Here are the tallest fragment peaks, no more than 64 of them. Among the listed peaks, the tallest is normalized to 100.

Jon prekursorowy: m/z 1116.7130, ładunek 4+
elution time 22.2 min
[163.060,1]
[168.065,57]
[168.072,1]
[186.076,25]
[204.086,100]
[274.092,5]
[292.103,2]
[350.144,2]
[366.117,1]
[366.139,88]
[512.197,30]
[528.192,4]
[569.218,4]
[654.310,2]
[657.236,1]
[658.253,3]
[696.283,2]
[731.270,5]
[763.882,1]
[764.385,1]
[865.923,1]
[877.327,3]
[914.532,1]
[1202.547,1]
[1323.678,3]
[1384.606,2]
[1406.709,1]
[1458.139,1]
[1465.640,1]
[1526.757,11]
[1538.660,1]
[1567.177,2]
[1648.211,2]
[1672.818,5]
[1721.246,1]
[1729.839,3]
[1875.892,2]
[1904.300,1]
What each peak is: nothing assigned
Sequence: unidentified
Measured neutral mass: 4462.823 Da

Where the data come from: The protease here was trypsin. Peptides were fragmented with HCD.